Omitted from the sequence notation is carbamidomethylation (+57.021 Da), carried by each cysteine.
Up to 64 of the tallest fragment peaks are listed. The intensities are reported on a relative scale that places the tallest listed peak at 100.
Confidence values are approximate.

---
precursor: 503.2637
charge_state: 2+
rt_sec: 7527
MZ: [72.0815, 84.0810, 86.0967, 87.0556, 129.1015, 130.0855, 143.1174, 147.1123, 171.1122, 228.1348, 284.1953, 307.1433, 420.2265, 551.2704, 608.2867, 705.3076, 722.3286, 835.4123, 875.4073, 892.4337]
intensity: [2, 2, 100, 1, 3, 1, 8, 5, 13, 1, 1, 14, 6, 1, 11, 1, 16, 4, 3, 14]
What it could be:
1. LGLNGMLCK - 0.99
Modifications: only the fixed ones
Molecular formula: C42H76N12O12S2
Calculated mass: 1004.5147 Da
Error: -1.8 ppm
Cleavages seen: 8 of 8
Protein match: Dihydroorotate dehydrogenase (quinone) (pyrD, Q88L40)
Observed mass: 1004.513 Da
Stretches of unproven order: none
Peak assignments: 147.1123: y1, 307.1433: y2, 420.2265: y3, 551.2704: y4, 608.2867: y5, 722.3286: y6, 835.4123: y7, 892.4337: y8, 171.1122: b2, 284.1953: b3, 129.1015: y1-18, 130.0855: y1-17, 705.3076: y6-17, 875.4073: y8-17, 143.1174: a2, 228.1348: LN internal, 84.0810: imm(K-17), 86.0967: imm(L/I), 87.0556: imm(N)

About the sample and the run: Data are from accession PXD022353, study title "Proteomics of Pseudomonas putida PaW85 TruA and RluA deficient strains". Source organism: Pseudomonas putida KT2440. Experimental condition: strain: PaW85 (KT2440 isogenic); material: whole cells; genotype: rluA deletion; medium: M9 glucose + casamino acids; time: mid-log phase. The sample was digested using trypsin. Instrument: LTQ Orbitrap XL.